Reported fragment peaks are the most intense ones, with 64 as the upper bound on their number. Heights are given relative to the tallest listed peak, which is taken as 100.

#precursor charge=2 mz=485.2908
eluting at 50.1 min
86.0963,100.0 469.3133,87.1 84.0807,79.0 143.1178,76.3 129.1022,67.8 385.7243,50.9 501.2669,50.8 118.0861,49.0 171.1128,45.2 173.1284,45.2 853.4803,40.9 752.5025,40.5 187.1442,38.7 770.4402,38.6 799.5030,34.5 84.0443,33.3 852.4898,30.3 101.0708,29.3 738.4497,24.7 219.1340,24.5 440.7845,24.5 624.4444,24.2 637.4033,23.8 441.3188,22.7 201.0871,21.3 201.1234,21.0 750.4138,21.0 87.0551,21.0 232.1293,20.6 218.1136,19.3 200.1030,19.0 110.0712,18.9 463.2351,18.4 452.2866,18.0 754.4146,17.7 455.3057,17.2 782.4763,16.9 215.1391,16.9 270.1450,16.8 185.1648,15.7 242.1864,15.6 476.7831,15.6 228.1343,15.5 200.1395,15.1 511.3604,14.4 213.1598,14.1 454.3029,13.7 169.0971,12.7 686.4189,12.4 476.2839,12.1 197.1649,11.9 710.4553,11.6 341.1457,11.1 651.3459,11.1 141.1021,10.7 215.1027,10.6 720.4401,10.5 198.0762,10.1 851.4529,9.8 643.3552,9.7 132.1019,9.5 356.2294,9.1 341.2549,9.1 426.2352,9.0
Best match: KLNIPATNV
P(correct): 0.99
Calculated mass: 968.5655 Da
Error: +1.6 ppm
Cleavages seen: 6 of 8
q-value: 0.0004
Source protein: Phosphoserine phosphatase (PSPH, P78330)
Position in protein: 122-130
Residues the ladder does not order: K1-L2, P5-A6
Peaks accounted for:
86.10 immonium L/I
469.31 b4
84.08 immonium K-NH3
501.27 y5
118.09 y1
852.49 b8
738.45 b7
637.40 b6
441.32 a4
87.06 immonium N
232.13 y2
452.29 b4-NH3
270.15 internal-PAT
242.19 b2
476.28 p-H2O++
710.46 a7
215.10 y2-NH3
720.44 b7-H2O
356.23 b3

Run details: The sample was obtained from Homo sapiens. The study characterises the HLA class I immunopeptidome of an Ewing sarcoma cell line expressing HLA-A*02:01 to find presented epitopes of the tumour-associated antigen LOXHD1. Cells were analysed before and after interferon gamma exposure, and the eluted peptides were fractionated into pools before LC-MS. Experimental condition: run type: fraction series; strain: SK-N-MC expressing HLA-A*02:01; material: cells; health: Ewing sarcoma; treatment: interferon gamma; dose: 100 IU/mL; time: 24 h; extract: HLA class I peptides (bb7.2 immunoprecipitation); fraction: 7. No protease was used to prepare these peptides. Fragment spectra were generated by HCD and measured on Orbitrap Fusion.